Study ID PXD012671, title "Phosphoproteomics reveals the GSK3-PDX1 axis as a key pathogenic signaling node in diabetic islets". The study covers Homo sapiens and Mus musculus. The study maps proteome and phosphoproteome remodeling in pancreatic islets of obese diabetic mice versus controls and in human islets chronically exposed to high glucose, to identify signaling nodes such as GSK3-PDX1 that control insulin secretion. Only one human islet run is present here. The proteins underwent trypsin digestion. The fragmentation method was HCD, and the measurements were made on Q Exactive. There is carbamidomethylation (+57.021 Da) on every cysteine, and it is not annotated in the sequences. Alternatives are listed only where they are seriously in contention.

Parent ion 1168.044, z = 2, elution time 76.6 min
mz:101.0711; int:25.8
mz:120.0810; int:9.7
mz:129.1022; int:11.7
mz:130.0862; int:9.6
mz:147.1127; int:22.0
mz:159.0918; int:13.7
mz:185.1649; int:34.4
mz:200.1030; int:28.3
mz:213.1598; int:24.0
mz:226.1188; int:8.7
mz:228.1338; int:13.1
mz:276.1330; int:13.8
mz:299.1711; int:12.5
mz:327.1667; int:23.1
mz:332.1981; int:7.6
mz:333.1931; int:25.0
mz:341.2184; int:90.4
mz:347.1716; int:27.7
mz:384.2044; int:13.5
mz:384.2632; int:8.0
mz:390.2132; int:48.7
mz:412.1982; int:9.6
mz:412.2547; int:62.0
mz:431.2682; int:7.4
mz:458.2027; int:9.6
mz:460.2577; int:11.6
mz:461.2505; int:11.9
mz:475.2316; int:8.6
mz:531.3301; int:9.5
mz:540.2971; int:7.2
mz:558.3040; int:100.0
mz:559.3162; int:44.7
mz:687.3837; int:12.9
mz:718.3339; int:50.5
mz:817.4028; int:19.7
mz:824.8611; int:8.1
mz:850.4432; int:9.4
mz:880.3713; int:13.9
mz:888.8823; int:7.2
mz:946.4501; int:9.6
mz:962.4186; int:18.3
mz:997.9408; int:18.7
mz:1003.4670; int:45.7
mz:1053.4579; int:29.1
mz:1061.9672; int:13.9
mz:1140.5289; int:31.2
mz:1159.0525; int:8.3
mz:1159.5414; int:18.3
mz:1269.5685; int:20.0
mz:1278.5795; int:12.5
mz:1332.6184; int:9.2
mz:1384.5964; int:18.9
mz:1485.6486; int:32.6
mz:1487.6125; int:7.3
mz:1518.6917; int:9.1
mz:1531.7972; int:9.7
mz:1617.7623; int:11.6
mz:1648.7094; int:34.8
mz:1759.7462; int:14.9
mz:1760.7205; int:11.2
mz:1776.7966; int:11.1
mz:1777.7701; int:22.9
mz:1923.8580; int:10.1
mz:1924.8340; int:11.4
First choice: GLQMKCVFCHKTGATSGCHR
Estimated probability: 0.60
Assigned peaks: 1518.6917 y13, 1617.7623 y14, 1777.7701 y15, 299.1711 b3, 558.3040 b5, 718.3339 b6, 817.4028 b7, 1759.7462 y15-18, 1760.7205 y15-17, 880.3713 y15-18^2+, 412.1982 b4-18, 540.2971 b5-18, 946.4501 b8-18, 1159.0525 parent-18^2+, 1159.5414 parent-17^2+, 101.0711 immonium Q, 120.0810 immonium F